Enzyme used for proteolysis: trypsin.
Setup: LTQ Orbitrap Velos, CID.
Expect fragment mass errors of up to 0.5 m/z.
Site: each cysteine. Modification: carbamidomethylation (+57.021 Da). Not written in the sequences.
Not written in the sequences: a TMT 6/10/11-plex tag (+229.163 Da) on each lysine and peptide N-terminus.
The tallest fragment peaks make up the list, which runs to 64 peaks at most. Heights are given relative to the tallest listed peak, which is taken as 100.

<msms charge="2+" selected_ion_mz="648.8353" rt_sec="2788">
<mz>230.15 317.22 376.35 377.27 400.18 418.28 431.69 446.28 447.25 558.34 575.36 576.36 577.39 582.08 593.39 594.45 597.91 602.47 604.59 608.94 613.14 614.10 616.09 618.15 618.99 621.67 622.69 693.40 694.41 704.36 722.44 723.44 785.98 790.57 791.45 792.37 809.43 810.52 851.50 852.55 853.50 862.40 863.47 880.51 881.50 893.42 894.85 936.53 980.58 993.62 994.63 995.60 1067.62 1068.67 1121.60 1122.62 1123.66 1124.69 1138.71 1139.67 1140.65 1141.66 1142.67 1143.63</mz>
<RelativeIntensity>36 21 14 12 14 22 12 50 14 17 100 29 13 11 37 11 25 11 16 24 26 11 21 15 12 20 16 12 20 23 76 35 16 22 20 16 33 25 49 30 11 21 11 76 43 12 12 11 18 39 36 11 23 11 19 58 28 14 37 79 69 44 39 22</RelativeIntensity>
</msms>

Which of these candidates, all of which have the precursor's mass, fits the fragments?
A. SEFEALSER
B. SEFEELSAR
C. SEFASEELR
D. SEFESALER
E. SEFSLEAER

It's D: SEFESALER. Counting the matched b and y ions gives 10 for A, 9 for B, 8 for C, 12 for D and 8 for E.

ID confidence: 99%
Assigned peaks:
575.36 y5
851.50 y7 +FE
980.58 y8 +E
317.22 b1 +S
446.28 b2 +E
593.39 b3 +F
722.44 b4 +E
809.43 b5 +S
880.51 b6 +A
993.62 b7 +L
1122.62 b8 +E
558.34 y5-NH3
862.40 b6-H2O
418.28 a2
694.41 a4
704.36 y6 or b4-H2O
447.25 b2 iso1
576.36 y5 iso1
594.45 b3 iso1
723.44 b4 iso1
852.55 y7 iso1
863.47 b6-H2O iso1
881.50 b6 iso1
1123.66 b8 iso1